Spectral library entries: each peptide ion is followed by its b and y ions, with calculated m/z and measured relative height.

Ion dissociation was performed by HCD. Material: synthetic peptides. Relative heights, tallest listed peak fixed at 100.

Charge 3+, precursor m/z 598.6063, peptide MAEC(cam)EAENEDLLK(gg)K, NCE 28
mz 147.113 abund 42 "y1"
mz 203.085 abund 38 "b2"
mz 308.213 abund 12 "y4^2"
mz 332.127 abund 14 "b3"
mz 389.251 abund 63 "y2"
mz 487.269 abund 17 "y7^2"
mz 502.335 abund 61 "y3"
mz 615.419 abund 41 "y4"
mz 621.201 abund 37 "b5"
mz 692.238 abund 36 "b6"
mz 730.446 abund 100 "y5"
mz 731.846 abund 25 "y11^2"
mz 796.367 abund 43 "y12^2"
mz 821.280 abund 22 "b7"
mz 831.886 abund 70 "y13^2"
mz 859.488 abund 45 "y6"
mz 935.323 abund 17 "b8"
mz 973.531 abund 39 "y7"
mz 1173.611 abund 13 "y9"
mz 1179.393 abund 22 "b10"

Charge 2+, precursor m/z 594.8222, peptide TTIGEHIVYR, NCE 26
mz 175.119 abund 13 "y1"
mz 203.103 abund 31 "b2"
mz 338.182 abund 13 "y2"
mz 344.200 abund 8 "y5^2"
mz 437.233 abund 42 "y7^2"
mz 493.775 abund 97 "y8^2"
mz 544.298 abund 31 "y9^2"
mz 550.335 abund 23 "y4"
mz 639.310 abund 8 "b6"
mz 687.394 abund 40 "y5"
mz 752.394 abund 11 "b7"
mz 816.436 abund 21 "y6"
mz 873.458 abund 100 "y7"
mz 986.542 abund 52 "y8"
mz 1014.525 abund 6 "b9"

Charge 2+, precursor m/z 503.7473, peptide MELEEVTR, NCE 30
mz 175.119 abund 6 "y1"
mz 261.090 abund 52 "b2"
mz 276.167 abund 6 "y2"
mz 373.706 abund 3 "y6^2"
mz 374.174 abund 5 "b3"
mz 375.235 abund 9 "y3"
mz 504.278 abund 31 "y4"
mz 633.320 abund 43 "y5"
mz 746.404 abund 100 "y6"
mz 875.447 abund 36 "y7"

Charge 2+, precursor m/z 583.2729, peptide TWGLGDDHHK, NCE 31
mz 147.113 abund 9 "y1"
mz 284.172 abund 13 "y2"
mz 288.134 abund 38 "b2"
mz 345.156 abund 23 "b3"
mz 421.231 abund 17 "y3"
mz 439.709 abund 10 "y8^2"
mz 532.749 abund 7 "y9^2"
mz 536.258 abund 10 "y4"
mz 708.306 abund 28 "y6"
mz 821.390 abund 9 "y7"
mz 878.411 abund 100 "y8"

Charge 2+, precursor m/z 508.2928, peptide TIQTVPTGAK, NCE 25
mz 215.139 abund 53 "b2"
mz 237.140 abund 5 "y5^2"
mz 275.171 abund 2 "y3"
mz 343.198 abund 13 "b3"
mz 376.219 abund 2 "y4"
mz 401.227 abund 47 "y8^2"
mz 444.245 abund 4 "b4"
mz 457.769 abund 5 "y9^2"
mz 473.272 abund 50 "y5"
mz 543.314 abund 1 "b5"
mz 572.340 abund 12 "y6"
mz 673.388 abund 47 "y7"
mz 801.446 abund 100 "y8"